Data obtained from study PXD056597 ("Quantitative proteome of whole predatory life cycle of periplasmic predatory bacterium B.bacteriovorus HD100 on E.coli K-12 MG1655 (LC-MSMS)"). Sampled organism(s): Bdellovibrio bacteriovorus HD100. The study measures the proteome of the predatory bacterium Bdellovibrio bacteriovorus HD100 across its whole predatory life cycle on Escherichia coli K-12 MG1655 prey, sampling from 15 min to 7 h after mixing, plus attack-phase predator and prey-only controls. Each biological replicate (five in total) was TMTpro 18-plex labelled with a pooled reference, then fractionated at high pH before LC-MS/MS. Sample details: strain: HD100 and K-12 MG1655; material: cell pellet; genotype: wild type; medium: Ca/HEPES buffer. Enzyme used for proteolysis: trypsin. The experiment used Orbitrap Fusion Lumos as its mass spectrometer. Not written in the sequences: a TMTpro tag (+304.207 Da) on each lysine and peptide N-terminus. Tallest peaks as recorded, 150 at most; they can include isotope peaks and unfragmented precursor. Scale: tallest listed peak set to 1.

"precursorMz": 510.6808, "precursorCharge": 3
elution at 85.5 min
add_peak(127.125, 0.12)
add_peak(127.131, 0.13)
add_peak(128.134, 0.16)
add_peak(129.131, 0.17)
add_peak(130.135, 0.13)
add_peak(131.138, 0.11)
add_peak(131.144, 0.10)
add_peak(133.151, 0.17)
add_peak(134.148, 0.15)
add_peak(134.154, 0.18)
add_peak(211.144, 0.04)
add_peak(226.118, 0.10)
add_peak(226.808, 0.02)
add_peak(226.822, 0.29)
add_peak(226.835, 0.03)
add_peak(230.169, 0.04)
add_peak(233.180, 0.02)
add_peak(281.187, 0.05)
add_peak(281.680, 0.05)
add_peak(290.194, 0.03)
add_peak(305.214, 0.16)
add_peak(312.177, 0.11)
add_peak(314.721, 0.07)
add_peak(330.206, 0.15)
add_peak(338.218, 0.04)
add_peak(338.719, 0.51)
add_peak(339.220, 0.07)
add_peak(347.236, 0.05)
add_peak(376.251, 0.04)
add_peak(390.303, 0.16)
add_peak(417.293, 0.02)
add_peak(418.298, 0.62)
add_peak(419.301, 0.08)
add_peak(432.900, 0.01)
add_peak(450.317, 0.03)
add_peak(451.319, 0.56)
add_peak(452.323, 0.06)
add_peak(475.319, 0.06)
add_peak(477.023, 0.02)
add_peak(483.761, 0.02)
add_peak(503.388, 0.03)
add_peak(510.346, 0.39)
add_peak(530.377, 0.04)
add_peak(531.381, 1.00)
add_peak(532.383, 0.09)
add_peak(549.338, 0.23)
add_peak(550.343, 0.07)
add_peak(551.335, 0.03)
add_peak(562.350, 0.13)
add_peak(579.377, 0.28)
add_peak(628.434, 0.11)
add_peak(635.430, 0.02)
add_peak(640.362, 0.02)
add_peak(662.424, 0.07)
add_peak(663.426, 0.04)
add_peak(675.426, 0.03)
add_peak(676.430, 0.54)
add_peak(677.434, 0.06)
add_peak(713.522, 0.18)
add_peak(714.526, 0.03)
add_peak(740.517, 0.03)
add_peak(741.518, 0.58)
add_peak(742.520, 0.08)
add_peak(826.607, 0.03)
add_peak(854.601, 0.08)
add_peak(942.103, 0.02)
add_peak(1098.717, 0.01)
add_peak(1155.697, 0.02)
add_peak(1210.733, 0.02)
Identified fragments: y1 +K 451.319, y2 +Q 579.377, y2 2+ 290.194, y3 +P 676.430, y3 2+ 338.719, b1 +I 418.298, b2 +L 531.381, b3 +P 628.434, b4 +L 741.518, b5 +L 854.601, y2-NH3 562.350, y2-NH3 2+ 281.680, y3-NH3 2+ 330.206, a1 390.303, a2 503.388, a4 713.522, a5 826.607, int(LP) 211.144, int(PQ) 226.118, int(PLLPQ) 549.338, whole tag 305.214, reporter ion 127.125, reporter ion 127.131, reporter ion 128.134, reporter ion 129.131, reporter ion 130.135, reporter ion 131.138, reporter ion 131.144, reporter ion 133.151, reporter ion 134.148, reporter ion 134.154, y3 2+ isotope 339.220, b1 isotope 419.301, y1 isotope 452.323, b2 isotope 532.383, int(PLLPQ) isotope 550.343, y3 isotope 677.434, a4 isotope 714.526, b4 isotope 742.520
Best candidate: ILPLLPQK
Confidence in the match: near certain, 99%
PTMs: only the fixed ones; Formula: C61[13C]14H130N12[15N]4O16; Bonds covered: 7 of 7; Source protein: DEAD-box ATP-dependent RNA helicase RhpA (rhlE, Q6MR64); Protein's organism: Bdellovibrio bacteriovorus; Precursor neutral mass: 1529.021 Da; Order not shown by the fragments: none